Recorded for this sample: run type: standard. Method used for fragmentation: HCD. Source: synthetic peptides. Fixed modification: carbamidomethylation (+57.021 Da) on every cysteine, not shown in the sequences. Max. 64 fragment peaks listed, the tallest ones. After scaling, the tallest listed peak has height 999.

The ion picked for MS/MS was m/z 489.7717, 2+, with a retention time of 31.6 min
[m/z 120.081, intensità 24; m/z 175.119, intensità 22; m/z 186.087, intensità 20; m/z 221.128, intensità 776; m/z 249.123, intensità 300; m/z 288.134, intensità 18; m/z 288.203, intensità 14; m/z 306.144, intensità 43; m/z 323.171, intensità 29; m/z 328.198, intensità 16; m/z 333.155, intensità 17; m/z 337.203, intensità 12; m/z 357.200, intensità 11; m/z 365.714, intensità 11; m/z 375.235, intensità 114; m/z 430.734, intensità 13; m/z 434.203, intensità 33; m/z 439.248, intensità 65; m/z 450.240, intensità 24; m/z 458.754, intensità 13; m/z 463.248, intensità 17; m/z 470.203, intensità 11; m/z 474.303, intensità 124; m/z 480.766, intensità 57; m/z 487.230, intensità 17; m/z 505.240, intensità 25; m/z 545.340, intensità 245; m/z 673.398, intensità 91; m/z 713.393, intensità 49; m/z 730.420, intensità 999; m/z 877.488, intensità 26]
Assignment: TFGQAVSLR [very strong, 99%]
Mods: none
Monoisotopic mass: 977.5294 Da
Backbone bonds with an ion: 8 of 8
Neutral mass: 977.529 Da
Fragment matches:
Imm-F: 120.081
y1: 175.119
internal GQ: 186.087
a2: 221.128
b2: 249.123
b3-H2O: 288.134
y2: 288.203
b3: 306.144
y6-H2O²⁺: 328.198
internal FGQ: 333.155
y6²⁺: 337.203
y7-NH3²⁺: 357.200
y7²⁺: 365.714
y3: 375.235
y8-NH3²⁺: 430.734
b4: 434.203
y8²⁺: 439.248
y4: 474.303
parent-H2O²⁺: 480.766
b5-H2O: 487.230
b5: 505.240
y5: 545.340
y6: 673.398
y7-NH3: 713.393
y7: 730.420
y8: 877.488